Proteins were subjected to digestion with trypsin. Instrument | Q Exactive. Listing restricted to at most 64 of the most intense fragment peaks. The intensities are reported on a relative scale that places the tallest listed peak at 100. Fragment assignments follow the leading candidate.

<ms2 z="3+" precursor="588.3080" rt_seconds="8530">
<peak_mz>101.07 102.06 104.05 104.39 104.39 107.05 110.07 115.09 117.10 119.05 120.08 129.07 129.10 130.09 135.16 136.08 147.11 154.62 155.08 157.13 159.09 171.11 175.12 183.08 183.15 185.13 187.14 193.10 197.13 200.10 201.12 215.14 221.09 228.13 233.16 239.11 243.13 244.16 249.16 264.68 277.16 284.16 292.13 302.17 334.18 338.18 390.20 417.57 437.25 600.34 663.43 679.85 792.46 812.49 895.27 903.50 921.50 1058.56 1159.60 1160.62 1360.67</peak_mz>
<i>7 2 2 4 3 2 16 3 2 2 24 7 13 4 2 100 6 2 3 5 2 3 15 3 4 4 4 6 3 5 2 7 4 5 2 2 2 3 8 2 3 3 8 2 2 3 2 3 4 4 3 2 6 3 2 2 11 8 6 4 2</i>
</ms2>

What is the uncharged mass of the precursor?
Result 1761.902 Da; calc: (m/z − 1.00728) × 3.

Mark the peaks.
immonium Y (136.08), immonium H (110.07), y1 (175.12), y7 (921.50), YL-CO internal (249.16), b3 (292.13), y8 (1058.56), a2 (101.07), b2 (129.07), EL-CO internal (215.14), y9 (1159.60), GY-CO internal (193.10), y6 (792.46), AQ internal (200.10), LA-CO internal (157.13), LA internal (185.13), y3 (437.25), GY internal (221.09), y2 (338.18), y5 (663.43), YL internal (277.16), TH internal (239.11), y11++ (679.85), immonium E (102.06), y7-H2O (903.50), GYL internal (334.18), EL internal (243.13)

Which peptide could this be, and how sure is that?
AGYLAQTHEELLVYR (prob. 99%)

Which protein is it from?
Transcriptional regulator, TetR family (L490_0317, A0ABR4R8V6), residues 170 to 184.

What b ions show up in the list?
b2 and b3.

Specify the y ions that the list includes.
y1, y2, y3, y5, y6, y7, y8, y9 and y11.

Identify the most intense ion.
What appears at m/z 136.08 is immonium Y, namely the immonium ion of tyrosine.